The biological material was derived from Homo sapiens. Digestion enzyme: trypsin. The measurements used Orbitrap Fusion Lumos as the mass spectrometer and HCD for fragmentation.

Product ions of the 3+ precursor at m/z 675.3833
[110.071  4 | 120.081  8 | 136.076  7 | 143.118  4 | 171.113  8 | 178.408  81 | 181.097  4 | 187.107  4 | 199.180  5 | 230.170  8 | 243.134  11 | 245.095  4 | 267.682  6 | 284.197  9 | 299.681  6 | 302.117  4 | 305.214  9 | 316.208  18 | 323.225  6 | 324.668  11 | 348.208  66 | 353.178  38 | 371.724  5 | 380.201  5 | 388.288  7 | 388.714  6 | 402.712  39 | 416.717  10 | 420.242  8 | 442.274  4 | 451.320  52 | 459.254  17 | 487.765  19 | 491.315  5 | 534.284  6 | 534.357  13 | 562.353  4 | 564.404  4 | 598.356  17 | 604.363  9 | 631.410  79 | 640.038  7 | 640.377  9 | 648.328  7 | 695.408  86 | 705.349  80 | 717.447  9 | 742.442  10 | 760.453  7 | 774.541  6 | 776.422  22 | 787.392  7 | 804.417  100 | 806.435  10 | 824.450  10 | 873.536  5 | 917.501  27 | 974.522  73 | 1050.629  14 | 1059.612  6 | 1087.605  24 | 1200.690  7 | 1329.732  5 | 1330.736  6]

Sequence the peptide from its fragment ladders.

The precursor has m/z 675.3833 and charge 3+, which gives a neutral mass of 2023.128 Da.

y series from the C-terminal end, starting value H2O + H+ (19.018):
y1 451.320: +432.302 = K(+304.21)
y2 598.356: +147.036 = M(+15.99)
y3 695.408: +97.052 = P
y4 824.450: +129.042 = E
MH+ - last y ion: 1199.69 = an open gap

b series from the N-terminal end, starting value H+ (1.007):
b1 420.242: +419.235 = D with the terminal +304.21
b2 534.284: +114.042 = N
b3 648.328: +114.044 = N
b4 705.349: +57.021 = G
b5 804.417: +99.068 = V
b6 917.501: +113.084 = L/I
b7 974.522: +57.021 = G
b8 1087.605: +113.083 = L/I
b9 1200.690: +113.085 = L/I
b10 1329.732: +129.042 = E
What is left from the last b ion to MH+ less water: 676.39 = an open gap

Match: [TMTpro]-DNNGVIGLLEPM[Oxidation]K[TMTpro], calculated mass 2023.127 Da. The ladders do not distinguish L from I.

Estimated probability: 99%
Peak labels:
  143.118 int(IG-CO)
  171.113 int(IG)
  243.134 int(LE)
  245.095 int(PM[Oxidation])
  267.682 y2-CH4SO++
  284.197 int(IGL)
  299.681 y2++
  305.214 whole tag
  316.208 y3-CH4SO++
  348.208 y3++
  420.242 b1
  451.320 y1
  534.284 b2
  534.357 y2-CH4SO
  598.356 y2
  631.410 y3-CH4SO
  648.328 b3
  695.408 y3
  705.349 b4
  760.453 y4-CH4SO
  776.422 a5
  787.392 b5-NH3
  804.417 b5
  806.435 y4-H2O
  824.450 y4
  873.536 y5-CH4SO
  917.501 b6
  974.522 b7
  1059.612 a8
  1087.605 b8
  1200.690 b9
  1329.732 b10
  1330.736 b10 M+1